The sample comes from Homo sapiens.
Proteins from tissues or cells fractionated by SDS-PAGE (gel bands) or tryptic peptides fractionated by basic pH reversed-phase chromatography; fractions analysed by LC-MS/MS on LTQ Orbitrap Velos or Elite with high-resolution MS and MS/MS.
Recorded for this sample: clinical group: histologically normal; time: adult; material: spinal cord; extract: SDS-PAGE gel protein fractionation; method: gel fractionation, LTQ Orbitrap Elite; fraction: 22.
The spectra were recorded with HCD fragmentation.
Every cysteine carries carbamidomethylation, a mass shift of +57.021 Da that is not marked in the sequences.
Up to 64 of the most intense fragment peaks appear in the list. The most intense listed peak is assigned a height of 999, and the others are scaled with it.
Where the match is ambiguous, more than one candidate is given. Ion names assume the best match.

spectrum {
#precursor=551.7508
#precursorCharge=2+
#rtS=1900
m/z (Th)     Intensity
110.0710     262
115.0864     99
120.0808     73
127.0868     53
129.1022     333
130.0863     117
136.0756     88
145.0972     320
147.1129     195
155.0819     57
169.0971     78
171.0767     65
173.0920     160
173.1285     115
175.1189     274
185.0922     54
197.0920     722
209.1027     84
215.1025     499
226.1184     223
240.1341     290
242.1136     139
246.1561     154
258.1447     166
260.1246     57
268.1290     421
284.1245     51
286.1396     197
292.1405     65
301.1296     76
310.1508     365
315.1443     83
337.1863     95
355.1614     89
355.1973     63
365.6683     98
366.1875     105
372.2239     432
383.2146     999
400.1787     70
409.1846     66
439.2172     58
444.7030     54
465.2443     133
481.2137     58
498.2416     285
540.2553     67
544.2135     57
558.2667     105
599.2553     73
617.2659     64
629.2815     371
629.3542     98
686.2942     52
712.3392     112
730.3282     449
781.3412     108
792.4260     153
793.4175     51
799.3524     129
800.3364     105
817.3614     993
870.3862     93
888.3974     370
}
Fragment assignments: y1 = 175.1189, y2 = 246.1561, y3 = 383.2146, y4 = 498.2416, y5 = 629.2815, y5++ = 315.1443, y6 = 730.3282, y6++ = 365.6683, y7 = 817.3614, y7++ = 409.1846, y8 = 888.3974, y8++ = 444.7030, b2 = 215.1025, b3 = 286.1396, y3-NH3 = 366.1875, y4-NH3 = 481.2137, y7-H2O = 799.3524, y7-NH3 = 800.3364, y7-H2O++ = 400.1787, y8-H2O = 870.3862, b2-H2O = 197.0920, b3-H2O = 268.1290, b4-H2O = 355.1614, a3 = 258.1447, internal TA-CO = 145.0972, internal TA-H2O = 155.0819, internal TA = 173.0920, internal HA = 209.1027, internal TAS-H2O = 242.1136, internal TAS = 260.1246, imm H = 110.0710
First choice: [Acetyl]-ATASTMDHAR [99%]
Modifications: acetylation on the N-terminus | Precursor error: -0.2 ppm | Intensity explained: 66% | Bond coverage: 8 of 9 | Protein match: Myelin basic protein (MBP, P02686) | Protein's organism: Homo sapiens | Measured neutral mass: 1101.487 Da | Order not fixed by the main ion series: A1-T2